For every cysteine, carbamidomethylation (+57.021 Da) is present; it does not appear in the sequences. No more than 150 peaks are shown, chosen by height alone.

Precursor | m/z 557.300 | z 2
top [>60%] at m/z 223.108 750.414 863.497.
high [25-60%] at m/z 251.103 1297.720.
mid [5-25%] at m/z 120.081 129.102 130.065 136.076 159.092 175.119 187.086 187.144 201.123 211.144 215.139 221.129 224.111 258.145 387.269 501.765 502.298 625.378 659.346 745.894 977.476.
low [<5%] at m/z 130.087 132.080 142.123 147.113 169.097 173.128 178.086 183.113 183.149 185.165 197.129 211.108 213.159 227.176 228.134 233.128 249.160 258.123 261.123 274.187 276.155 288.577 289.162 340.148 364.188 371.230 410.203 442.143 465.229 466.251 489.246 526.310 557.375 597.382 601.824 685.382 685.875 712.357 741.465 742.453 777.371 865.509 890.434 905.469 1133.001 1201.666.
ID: SYITFDIVR
Confidence: almost certain, 99%
PTMs: none | Chemical formula: C52H80N12O15 | Theoretical neutral mass: 1112.5866 Da | Matched intensity: 61% | Cleavages seen: 7 of 8 | Observed mass: 1112.585 Da
Ions assigned:
120.08	immonium F
136.08	immonium Y
175.12	y1
185.17	int(IV-CO)
187.14	int(IT-CO)
197.13	int(IT-H2O)
213.16	int(IV)
215.14	int(IT)
223.11	a2
224.11	a2 iso1
251.10	b2
274.19	y2
364.19	b3
387.27	y3
465.23	b4
502.30	y4
750.41	y6
863.50	y7

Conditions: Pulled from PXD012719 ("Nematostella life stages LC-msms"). The sample derives from Nematostella vectensis. The enzyme used for digestion was trypsin. Data were collected on Q Exactive. Where isotope peaks gave a fragment's charge, it was converted to its singly charged m/z.